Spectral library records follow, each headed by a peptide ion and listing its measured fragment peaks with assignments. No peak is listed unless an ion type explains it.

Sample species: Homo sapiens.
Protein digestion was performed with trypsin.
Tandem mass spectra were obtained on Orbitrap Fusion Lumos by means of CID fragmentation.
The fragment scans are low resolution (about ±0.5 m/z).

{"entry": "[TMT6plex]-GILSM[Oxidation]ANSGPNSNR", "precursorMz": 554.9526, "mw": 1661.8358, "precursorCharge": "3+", "ms2": [[289.18,8,"y2"],[294.22,17,"y5++"],[322.70,9,"y6++"],[376.25,18,"y3"],[409.76,33,"b6++"],[423.31,12,"y8++"],[458.83,10,"y9++"],[466.84,45,"b7++"],[510.37,100,"b8++"],[513.40,29,"b3"],[529.77,40,"b9-H2O++"],[532.40,10,"y10++"],[549.02,43,"precursor-H2O+++"],[587.30,55,"y5 or b10++"],[600.48,10,"b4"],[644.41,71,"y6"],[713.36,9,"y7-H2O"],[731.42,32,"y7"],[747.43,22,"b5"],[818.54,23,"b6"],[828.41,9,"y8-NH3"],[845.47,17,"y8"],[899.44,11,"y9-NH3"],[916.45,6,"y9"],[932.52,10,"b7"],[1076.56,9,"b9"]]}
Match probability: 99%

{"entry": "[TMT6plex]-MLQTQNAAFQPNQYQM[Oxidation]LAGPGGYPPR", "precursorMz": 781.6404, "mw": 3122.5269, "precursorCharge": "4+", "ms2": [[369.24,43,"y3"],[372.25,25,"y7++"],[400.70,15,"y8++"],[508.81,100,"b7++"],[544.31,67,"b8++"],[589.39,11,"y5"],[602.37,16,"b3"],[617.92,46,"b9++"],[646.37,12,"y6"],[743.42,46,"y7"],[800.44,71,"y8"],[801.44,13,"y8 M+1"],[831.53,15,"b5"],[871.48,33,"y9"],[872.40,16,"y9 M+1"],[881.55,87,"y16++"],[945.57,29,"b6 or y17++"],[1016.65,18,"b7"],[1019.23,56,"y18++"],[1054.52,26,"y19++"],[1070.72,24,"b16++"],[1087.67,31,"b8"],[1162.72,30,"b18++"],[1191.14,21,"b19++"],[1234.78,15,"b9"],[1362.75,17,"b10"]]}
Match probability: 99%

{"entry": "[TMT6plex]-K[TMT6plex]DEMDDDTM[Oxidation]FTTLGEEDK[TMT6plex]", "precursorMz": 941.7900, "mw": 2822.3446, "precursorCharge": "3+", "ms2": [[351.79,11,"b2++"],[376.30,17,"y1"],[491.31,12,"y2"],[539.35,16,"b5++"],[596.92,19,"b6++"],[620.40,18,"y3"],[654.43,62,"b7++"],[702.58,11,"b2"],[749.47,12,"y4"],[769.38,18,"b9-H2O++"],[778.60,23,"b9++"],[806.46,100,"y5"],[807.44,13,"y5 M+1"],[852.08,28,"b10++"],[893.53,26,"b11-H2O++"],[902.82,46,"b11++"],[919.64,37,"y6"],[1000.70,38,"b13-H2O++"],[1009.47,19,"b13++"],[1020.64,23,"y7"],[1038.05,17,"b14++"],[1077.60,8,"b5"],[1102.70,23,"b15++"],[1121.75,20,"y8"],[1167.07,13,"b16++"],[1224.50,18,"b17++"],[1268.74,12,"y9"],[1307.67,12,"b7"],[1516.84,12,"y11"],[1631.85,7,"y12"]]}
Match probability: 99%

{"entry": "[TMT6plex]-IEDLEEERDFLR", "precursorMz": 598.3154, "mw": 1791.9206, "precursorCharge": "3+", "ms2": [[175.05,7,"y1"],[288.24,10,"y2"],[353.91,24,"y5++"],[418.50,83,"y6++"],[435.27,49,"y3"],[436.34,19,"y3 M+1"],[472.31,10,"b2"],[483.06,44,"y7++"],[532.31,6,"y4-H2O"],[550.34,10,"y4"],[587.41,89,"b3"],[588.39,39,"b3 M+1"],[592.66,18,"precursor-H2O+++"],[622.68,11,"b8++"],[661.73,11,"y10++"],[680.28,100,"b9++"],[700.50,12,"b4"],[829.52,17,"b5"],[947.54,5,"y7-NH3"],[958.56,17,"b6"]]}
Match probability: 99%